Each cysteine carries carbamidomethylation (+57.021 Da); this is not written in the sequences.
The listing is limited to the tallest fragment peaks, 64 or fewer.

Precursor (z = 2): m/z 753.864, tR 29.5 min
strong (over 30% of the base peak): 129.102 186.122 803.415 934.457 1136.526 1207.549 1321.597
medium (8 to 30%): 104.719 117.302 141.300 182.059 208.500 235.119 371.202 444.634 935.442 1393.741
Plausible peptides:
  GKNASDMPETITSR: probable, 90%
Bonds covered: 5 of 13
Taxon: Homo sapiens
Neutral mass: 1505.713 Da
Order not shown by the fragments: G1-K2, S5-D6, P8-R14
Peak assignments:
ion	m/z
b2	186.122
b4	371.202
y7	803.415
y8	934.457
y10	1136.526
y11	1207.549
y12	1321.597

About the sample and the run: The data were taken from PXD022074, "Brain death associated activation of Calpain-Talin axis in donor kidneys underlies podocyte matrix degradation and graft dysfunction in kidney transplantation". Sample organism: Homo sapiens. Conditions of this sample: run type: fraction series; material: kidney cortex biopsy, pooled; fraction: gel slice 05. Digestion protease: trypsin. Measured on Q Exactive HF.